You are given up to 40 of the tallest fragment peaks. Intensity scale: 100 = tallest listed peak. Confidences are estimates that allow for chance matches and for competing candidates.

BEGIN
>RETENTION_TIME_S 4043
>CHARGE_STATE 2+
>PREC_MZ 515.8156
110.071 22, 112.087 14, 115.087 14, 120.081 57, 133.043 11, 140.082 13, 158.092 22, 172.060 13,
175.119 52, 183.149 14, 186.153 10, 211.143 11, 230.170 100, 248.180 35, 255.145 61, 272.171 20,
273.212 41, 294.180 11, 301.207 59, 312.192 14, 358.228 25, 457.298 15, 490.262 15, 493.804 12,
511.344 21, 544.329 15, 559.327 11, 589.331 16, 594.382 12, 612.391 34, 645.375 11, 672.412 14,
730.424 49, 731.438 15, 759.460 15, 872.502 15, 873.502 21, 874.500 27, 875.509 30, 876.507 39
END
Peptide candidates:
* (tmt)-APITFPR: 98%
Modified residues: a TMT 6/10/11-plex tag on the N-terminus
Elemental formula: C46[13C]4H80N11[15N]O11
Theoretical neutral mass: 1029.6174 Da
Precursor error: -0.7 ppm
Share of listed intensity explained: 60%
Bond coverage: 5 of 6
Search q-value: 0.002
Observed mass: 1029.617 Da
Residues the ladder does not order: P2-I3
Annotation: 112.087 = Imm-R-NH3 | 120.081 = Imm-F | 158.092 = y1-NH3 | 175.119 = y1 | 183.149 = int(PI-CO) | 211.143 = int(PI) | 230.170 = whole tag | 255.145 = y2-NH3 | 272.171 = y2 | 273.212 = a1 | 294.180 = int(PIT-H2O) | 301.207 = b1 | 312.192 = int(PIT) | 511.344 = b3 | 594.382 = b4-H2O | 612.391 = b4 | 730.424 = y6 | 759.460 = b5

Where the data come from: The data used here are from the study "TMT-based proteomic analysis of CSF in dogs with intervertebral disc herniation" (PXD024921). The sample was obtained from Canis lupus familiaris. Sample details: material: cerebrospinal fluid; multiplexed groups: intervertebral disc herniation and healthy control, with pooled internal standard. Digestion enzyme: trypsin. Mass spectrometer: Q Exactive Plus.